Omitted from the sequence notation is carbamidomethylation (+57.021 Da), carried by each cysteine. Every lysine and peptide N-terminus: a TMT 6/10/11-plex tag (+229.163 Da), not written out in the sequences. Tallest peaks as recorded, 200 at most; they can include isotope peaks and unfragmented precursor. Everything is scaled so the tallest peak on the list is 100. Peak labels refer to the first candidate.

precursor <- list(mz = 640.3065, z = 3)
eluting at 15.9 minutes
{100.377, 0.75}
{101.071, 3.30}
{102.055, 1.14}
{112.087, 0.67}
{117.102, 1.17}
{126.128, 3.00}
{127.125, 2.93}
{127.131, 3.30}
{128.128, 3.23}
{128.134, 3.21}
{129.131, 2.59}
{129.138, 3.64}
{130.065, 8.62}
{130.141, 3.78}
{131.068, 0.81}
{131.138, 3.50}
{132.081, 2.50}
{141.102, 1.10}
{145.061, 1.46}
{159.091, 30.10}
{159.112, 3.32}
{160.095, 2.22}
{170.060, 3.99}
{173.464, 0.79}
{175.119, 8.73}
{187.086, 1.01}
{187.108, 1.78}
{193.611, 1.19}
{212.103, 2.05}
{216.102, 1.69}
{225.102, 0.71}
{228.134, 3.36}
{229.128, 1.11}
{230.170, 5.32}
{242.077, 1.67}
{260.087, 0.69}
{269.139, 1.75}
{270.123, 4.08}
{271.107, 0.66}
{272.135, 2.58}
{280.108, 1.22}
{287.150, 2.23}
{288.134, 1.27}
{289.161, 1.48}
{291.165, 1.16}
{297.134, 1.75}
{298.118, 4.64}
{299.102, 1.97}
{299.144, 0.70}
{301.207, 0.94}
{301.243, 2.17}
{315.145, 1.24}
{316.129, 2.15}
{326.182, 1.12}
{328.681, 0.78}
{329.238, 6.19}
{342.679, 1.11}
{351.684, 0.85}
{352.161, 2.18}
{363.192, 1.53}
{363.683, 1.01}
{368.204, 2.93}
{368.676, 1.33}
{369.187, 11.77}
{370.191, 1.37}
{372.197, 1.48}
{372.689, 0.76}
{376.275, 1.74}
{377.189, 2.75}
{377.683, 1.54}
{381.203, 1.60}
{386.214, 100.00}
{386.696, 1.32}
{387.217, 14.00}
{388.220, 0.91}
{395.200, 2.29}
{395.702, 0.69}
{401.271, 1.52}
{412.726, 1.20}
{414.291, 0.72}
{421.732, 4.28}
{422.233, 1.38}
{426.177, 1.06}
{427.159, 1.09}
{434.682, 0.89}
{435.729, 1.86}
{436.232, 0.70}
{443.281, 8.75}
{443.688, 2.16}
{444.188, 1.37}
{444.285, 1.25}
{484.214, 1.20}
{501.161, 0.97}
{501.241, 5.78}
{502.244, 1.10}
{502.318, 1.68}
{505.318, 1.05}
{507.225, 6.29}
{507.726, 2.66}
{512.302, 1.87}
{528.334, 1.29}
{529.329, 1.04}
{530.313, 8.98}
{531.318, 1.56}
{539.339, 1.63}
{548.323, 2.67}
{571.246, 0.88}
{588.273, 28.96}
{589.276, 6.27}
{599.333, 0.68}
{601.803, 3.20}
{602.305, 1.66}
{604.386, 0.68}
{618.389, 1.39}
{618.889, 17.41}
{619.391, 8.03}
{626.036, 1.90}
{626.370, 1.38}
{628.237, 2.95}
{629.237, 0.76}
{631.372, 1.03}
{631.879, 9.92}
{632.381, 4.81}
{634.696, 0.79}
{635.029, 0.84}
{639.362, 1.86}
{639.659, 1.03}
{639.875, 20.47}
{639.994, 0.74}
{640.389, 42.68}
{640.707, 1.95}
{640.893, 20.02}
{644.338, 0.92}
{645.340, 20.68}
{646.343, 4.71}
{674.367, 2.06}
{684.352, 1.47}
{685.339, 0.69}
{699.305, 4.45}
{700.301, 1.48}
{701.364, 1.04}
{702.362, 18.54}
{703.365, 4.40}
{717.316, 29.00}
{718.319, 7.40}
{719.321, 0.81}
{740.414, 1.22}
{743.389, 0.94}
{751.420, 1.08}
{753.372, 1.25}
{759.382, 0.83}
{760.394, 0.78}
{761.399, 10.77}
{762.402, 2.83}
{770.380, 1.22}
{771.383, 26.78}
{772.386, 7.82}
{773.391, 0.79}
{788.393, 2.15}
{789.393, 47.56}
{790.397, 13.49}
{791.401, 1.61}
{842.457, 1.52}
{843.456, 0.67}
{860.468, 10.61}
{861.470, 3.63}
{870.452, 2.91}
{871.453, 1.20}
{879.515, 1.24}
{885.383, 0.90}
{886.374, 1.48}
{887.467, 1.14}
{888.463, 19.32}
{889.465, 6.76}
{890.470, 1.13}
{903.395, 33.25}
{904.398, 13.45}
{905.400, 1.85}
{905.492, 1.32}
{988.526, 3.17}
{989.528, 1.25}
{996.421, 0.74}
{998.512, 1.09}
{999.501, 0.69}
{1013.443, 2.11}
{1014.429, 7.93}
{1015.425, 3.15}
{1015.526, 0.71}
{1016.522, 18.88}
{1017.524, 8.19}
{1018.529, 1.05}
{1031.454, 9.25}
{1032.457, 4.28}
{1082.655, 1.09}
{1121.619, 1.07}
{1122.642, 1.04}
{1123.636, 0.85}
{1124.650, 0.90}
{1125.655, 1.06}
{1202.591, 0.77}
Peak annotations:
- 175.12: y1 +R
- 289.16: y2 +N
- 386.21: y3 +P
- 193.61: y3 2+
- 501.24: y4 +D
- 588.27: y5 +S
- 717.32: y6 +E
- 903.40: y7 +W
- 1031.45: y8 +Q
- 329.24: b1 +V
- 443.28: b2 +N
- 530.31: b3 +S
- 645.34: b4 +N[Deamidated]
- 702.36: b5 +G
- 789.39: b6 +S
- 888.46: b7 +V
- 1016.52: b8 +Q
- 1202.59: b9 +W
- 272.14: y2-NH3
- 368.20: y3-H2O
- 369.19: y3-NH3
- 484.21: y4-NH3
- 571.25: y5-NH3
- 699.31: y6-H2O
- 885.38: y7-H2O
- 886.37: y7-NH3
- 443.69: y7-NH3 2+
- 1013.44: y8-H2O
- 1014.43: y8-NH3
- 507.23: y8-H2O 2+
- 512.30: b3-H2O
- 684.35: b5-H2O
- 685.34: b5-NH3
- 771.38: b6-H2O
- 870.45: b7-H2O
- 998.51: b8-H2O
- 999.50: b8-NH3
- 301.24: a1
- 502.32: a3
- 674.37: a5
- 761.40: a6
- 860.47: a7
- 988.53: a8
- 145.06: int(GS)
- 159.11: int(SV-CO)
- 187.11: int(SV)
- 212.10: int(PN)
- 228.13: int(VQ)
- 242.08: int(SN[Deamidated]G-H2O)
- 260.09: int(SN[Deamidated]G)
- 287.15: int(QW-CO)
- 288.13: int(WE-CO)
- 298.12: int(WE-H2O)
- 315.15: int(QW)
- 316.13: int(WE)
- 426.18: int(QWE-H2O)
- 444.19: int(QWE)
- 101.07: Imm-Q
- 102.06: Imm-E
- 112.09: Imm-R-NH3
- 159.09: Imm-W
- 230.17: tag ion
- 126.13: tag reporter
- 127.13: tag reporter
- 127.13: tag reporter
- 128.13: tag reporter
- 128.13: tag reporter
- 129.13: tag reporter
- 129.14: tag reporter
- 130.14: tag reporter
- 131.14: tag reporter
- 160.10: Imm-W 13C
- 370.19: y3-NH3 13C
- 387.22: y3 13C
- 388.22: y3 13C2
- 444.29: b2 13C
- 502.24: y4 13C
- 507.73: y8-H2O 2+ 13C
- 531.32: b3 13C
- 589.28: y5 13C
- 646.34: b4 13C
- 703.37: b5 13C
- 718.32: y6 13C
- 719.32: y6 13C2
- 762.40: a6 13C
- 772.39: b6-H2O 13C
- 773.39: b6-H2O 13C2
- 790.40: b6 13C
- 791.40: b6 13C2
- 861.47: a7 13C
- 871.45: b7-H2O 13C
- 889.47: b7 13C
- 890.47: b7 13C2
- 904.40: y7 13C
- 905.40: y7 13C2
- 989.53: a8 13C
- 1015.43: y8-NH3 13C
- 1017.52: b8 13C
- 1018.53: b8 13C2
- 1032.46: y8 13C
Top hit: VNSN[Deamidated]GSVQWESDPNR, probability 99%
Modified residues: deamidation on N4
Precursor error: -2.2 ppm
Intensity explained: 73%
Backbone bonds with an ion: 14 of 14
Source protein: Glucoamylase (CTHT_0002240, G0RZA2)
Protein positions: 633-647
Protein's organism: Chaetomium thermophilum
Measured neutral mass: 1917.898 Da
Residues the ladder does not order: none

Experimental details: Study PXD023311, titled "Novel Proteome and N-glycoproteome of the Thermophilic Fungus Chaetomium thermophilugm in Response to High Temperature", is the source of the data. The sample is from Thermochaetoides thermophila. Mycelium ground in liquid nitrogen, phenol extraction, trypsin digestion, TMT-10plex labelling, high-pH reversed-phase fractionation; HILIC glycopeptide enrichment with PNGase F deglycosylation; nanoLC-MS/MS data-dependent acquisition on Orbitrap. The sample: strain: CGMCC 3.17990; material: mycelium; medium: CCM medium; time: 3 days growth; temperature: 30, 50 and 55 °C mixed in one TMT set; fraction: 4. The protease used was trypsin. Peptides were fragmented with HCD and the spectra were recorded on Q Exactive Plus.